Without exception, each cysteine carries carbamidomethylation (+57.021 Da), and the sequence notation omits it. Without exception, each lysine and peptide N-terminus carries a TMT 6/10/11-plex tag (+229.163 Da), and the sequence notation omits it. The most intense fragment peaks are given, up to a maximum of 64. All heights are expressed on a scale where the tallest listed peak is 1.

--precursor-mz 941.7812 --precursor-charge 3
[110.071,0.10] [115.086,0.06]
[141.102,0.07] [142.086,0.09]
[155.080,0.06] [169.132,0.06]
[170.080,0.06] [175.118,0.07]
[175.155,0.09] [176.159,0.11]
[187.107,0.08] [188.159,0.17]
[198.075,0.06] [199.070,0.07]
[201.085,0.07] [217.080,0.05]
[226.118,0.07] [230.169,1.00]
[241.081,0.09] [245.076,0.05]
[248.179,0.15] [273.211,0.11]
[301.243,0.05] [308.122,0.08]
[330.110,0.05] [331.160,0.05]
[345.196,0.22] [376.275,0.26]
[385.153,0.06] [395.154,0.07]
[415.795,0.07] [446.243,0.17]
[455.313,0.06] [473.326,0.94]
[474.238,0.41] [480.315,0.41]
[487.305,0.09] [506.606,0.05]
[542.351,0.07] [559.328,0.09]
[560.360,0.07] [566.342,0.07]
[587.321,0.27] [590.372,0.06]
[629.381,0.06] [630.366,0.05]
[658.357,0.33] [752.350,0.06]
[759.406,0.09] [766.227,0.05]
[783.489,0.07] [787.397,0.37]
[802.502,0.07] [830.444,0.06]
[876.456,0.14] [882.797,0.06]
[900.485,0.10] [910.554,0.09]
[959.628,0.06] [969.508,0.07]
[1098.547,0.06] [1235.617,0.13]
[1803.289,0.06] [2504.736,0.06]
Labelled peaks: y1 376.28, y2 473.33, y3²⁺ 415.80, y4 959.63, y4²⁺ 480.32, y6²⁺ 566.34, b1 345.20, b2 474.24, b3 587.32, b4 658.36, b5 787.40, b6 900.49, y2-H2O 455.31, b7-H3PO4 969.51, b8-H3PO4 1098.55, a2 446.24, a3 559.33, a4 630.37, a5 759.41, int. AE 201.09, int. DE-CO 217.08, int. DE 245.08, int. EK 487.31, tag ion 230.17
Candidate sequences:
1) DELAELS[Phospho]EAES[Phospho]EGDEKPK (confidence 0.99)
Molecular formula: C105[13C]12H192N23[15N]3O49P2
Error: +3.4 ppm
Share of listed intensity explained: 63%
Backbone bonds with an ion: 11 of 17
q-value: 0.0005
From protein: Chromodomain-helicase-DNA-binding protein 9 (CHD9, Q3L8U1)
Species: Homo sapiens
Neutral mass: 2822.322 Da
Residues whose order the peaks leave open: S7-E12, G13-D14

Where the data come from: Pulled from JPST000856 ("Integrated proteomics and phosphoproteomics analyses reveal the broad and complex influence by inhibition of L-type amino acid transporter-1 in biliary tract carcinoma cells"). Material from Homo sapiens was analysed. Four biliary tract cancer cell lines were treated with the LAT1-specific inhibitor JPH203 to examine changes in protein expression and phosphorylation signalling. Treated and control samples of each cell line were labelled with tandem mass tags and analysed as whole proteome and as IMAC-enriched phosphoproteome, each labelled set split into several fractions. The digest was prepared with trypsin. Note that the instrument was Q Exactive.